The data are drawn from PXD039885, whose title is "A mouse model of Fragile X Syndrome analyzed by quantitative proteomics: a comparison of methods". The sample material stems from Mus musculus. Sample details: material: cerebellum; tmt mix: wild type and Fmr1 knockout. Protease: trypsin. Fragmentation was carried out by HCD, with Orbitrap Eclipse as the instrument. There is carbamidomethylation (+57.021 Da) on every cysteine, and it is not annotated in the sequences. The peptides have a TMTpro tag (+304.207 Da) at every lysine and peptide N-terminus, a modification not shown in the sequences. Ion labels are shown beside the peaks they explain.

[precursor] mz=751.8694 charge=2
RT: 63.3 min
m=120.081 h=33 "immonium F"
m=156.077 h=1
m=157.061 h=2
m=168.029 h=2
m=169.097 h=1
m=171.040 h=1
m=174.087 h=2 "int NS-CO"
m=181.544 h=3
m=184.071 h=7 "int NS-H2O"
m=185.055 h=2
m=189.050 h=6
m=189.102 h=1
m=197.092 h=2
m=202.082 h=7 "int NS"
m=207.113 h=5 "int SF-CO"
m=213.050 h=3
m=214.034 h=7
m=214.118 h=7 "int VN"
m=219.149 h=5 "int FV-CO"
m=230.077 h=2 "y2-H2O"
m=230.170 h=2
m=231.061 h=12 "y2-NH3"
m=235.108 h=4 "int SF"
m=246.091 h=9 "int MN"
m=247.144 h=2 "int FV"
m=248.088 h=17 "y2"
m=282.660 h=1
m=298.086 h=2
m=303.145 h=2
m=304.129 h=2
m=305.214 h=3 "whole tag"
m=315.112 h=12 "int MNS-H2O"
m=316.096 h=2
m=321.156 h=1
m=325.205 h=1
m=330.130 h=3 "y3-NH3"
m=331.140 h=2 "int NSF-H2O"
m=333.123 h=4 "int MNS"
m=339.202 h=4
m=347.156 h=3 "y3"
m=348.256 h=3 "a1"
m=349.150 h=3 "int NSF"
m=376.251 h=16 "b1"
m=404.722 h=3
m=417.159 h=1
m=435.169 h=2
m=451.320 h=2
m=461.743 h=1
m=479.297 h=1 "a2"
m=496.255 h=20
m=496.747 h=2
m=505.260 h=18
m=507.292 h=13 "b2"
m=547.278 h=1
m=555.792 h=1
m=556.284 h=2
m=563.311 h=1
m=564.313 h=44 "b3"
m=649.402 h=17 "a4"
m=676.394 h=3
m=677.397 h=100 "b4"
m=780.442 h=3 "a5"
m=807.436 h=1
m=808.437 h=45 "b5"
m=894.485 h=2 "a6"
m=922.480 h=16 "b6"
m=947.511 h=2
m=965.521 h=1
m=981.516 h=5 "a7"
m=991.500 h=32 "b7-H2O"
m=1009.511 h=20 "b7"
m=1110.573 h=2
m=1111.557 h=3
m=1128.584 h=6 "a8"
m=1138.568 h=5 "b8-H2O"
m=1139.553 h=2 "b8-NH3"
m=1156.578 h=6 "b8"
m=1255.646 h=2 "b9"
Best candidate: AMGIMNSFVND
Chance of being right: 0.99
Modifications: only the fixed ones
Molecular formula: C58[13C]7H104N14[15N]2O20S2
Theoretical neutral mass: 1501.7230 Da
Precursor mass error: +0.8 ppm
Share of listed intensity explained: 81%
Order not fixed by the main ion series: N10-D11